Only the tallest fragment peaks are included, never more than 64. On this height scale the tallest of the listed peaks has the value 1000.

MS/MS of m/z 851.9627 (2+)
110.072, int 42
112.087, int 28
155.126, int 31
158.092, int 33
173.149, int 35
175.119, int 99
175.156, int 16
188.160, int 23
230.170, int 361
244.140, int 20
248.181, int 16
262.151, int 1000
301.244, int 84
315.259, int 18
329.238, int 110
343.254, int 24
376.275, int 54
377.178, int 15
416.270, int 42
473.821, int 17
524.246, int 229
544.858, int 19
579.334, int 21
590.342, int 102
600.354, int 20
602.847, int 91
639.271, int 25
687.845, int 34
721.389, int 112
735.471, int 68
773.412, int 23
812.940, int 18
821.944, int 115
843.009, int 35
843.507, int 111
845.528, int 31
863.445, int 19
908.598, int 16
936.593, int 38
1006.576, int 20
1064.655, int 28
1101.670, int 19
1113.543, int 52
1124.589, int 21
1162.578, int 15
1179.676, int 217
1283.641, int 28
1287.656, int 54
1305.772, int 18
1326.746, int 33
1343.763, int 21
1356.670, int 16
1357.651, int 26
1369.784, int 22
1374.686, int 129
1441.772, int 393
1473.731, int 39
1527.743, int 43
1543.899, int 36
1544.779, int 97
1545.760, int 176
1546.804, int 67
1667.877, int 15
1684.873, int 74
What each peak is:
m/z 112.087: immonium R-NH3
m/z 158.092: y1-NH3+
m/z 175.119: y1+
m/z 230.170: tag ion
m/z 244.140: y2-H2O+
m/z 262.151: y2+
m/z 301.244: a1+
m/z 329.238: b1+
m/z 377.178: y3+
m/z 416.270: b2+
m/z 524.246: y4+
m/z 579.334: b3+
m/z 590.342: b6++
m/z 639.271: y5+
m/z 687.845: y9++
m/z 721.389: b8++
m/z 908.598: a4+
m/z 936.593: b4+
m/z 1064.655: b5+
m/z 1124.589: y7+
m/z 1179.676: b6+
m/z 1287.656: y8+
m/z 1326.746: b7+
m/z 1356.670: y9-H2O+
m/z 1357.651: y9-NH3+
m/z 1374.686: y9+
m/z 1441.772: b8+
Candidate peptides:
1. [+229.1629]-VSYK[+229.1629]QDFDSR (almost certain)
Molecular formula: C70[13C]8H121N17[15N]2O23
Calculated monoisotopic mass: 1701.9092 Da
Neutral mass: 1701.911 Da

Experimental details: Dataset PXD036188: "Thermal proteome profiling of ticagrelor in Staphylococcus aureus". The sample was prepared from Staphylococcus aureus. Sample conditions: tmt mix: ticagrelor doses and temperatures (2D thermal proteome profiling). Protease used: trypsin. What were the spectra measured on? Q Exactive.